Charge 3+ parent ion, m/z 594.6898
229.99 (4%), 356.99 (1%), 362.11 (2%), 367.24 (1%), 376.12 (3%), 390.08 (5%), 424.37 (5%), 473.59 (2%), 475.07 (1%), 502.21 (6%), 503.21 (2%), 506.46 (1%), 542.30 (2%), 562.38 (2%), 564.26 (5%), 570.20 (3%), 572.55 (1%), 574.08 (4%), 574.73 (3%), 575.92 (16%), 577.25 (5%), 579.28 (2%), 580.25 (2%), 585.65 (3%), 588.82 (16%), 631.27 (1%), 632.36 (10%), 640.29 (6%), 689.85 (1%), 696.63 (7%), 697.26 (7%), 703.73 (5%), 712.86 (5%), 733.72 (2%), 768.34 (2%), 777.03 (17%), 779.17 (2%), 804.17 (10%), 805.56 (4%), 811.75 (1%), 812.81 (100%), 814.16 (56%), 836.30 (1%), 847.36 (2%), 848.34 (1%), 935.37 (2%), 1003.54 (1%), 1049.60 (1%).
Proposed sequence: (+229.16)-C(+57.02)LEFGVNK(+229.16)K(+229.16) (almost certain)
Modifications: a TMT 6/10/11-plex tag on the N-terminus, carbamidomethylation on C1, a TMT 6/10/11-plex tag on K8 and a TMT 6/10/11-plex tag on K9
Mass error: -0.1 ppm
Bond coverage: 6 of 8
From protein: Uncharacterized protein YDL144C (YDL144C, Q07589)
Organism: Saccharomyces cerevisiae
Measured neutral mass: 1781.048 Da
Stretches of unproven order: C1-L2, N7-K8
Peaks accounted for: 575.92 is y6++, 588.82 is precursor-H2O+++, 632.36 is b3, 640.29 is y7++, 502.21 is y5++, 703.73 is b8++, 424.37 is y3++, 376.12 is y1, 847.36 is y3, 935.37 is b6, 836.30 is b5, 848.34 is y3 13C, 1003.54 is y5

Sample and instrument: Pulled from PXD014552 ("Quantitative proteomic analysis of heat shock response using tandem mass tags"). Biological source: Saccharomyces cerevisiae. Sample details: run type: fraction series; method: TMT 2-plex, multinotch SPS-MS3, Orbitrap Fusion; fraction: fraction 5. Fragments were measured at unit resolution, so match them within 0.5 m/z.